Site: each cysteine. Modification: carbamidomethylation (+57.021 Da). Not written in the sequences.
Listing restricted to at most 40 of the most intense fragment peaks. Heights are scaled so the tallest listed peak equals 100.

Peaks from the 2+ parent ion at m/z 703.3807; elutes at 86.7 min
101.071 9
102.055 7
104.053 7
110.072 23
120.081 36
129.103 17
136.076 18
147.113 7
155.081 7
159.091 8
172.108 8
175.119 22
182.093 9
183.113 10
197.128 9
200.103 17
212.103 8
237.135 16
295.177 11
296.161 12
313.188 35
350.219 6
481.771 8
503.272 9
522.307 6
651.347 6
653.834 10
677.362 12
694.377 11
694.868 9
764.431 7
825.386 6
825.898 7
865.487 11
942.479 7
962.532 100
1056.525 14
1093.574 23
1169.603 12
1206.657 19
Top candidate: QALMPTLEALYR (very high)
Formula: C63H104N16O18S
Theoretical neutral mass: 1404.7435 Da
Precursor error: +2.4 ppm
Matched intensity: 62%
Backbone bonds with an ion: 8 of 11
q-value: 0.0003
Stretches of unproven order: Q1-A2, A9-Y11
Ion assignments: 101.071 = a1+, 102.055 = imm(E), 104.053 = imm(M), 136.076 = imm(Y), 172.108 = a2+, 175.119 = y1+, 182.093 = b2-H2O+, 200.103 = b2+, 295.177 = b3-H2O+, 296.161 = b3-NH3+, 313.188 = b3+, 481.771 = y8++, 522.307 = y4+, 651.347 = y5+, 694.377 = p-H2O++, 694.868 = p-NH3++, 764.431 = y6+, 865.487 = y7+, 962.532 = y8+, 1093.574 = y9+, 1206.657 = y10+

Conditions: Organism: Homo sapiens. enzyme=trypsin. Setup: Q Exactive HF, HCD.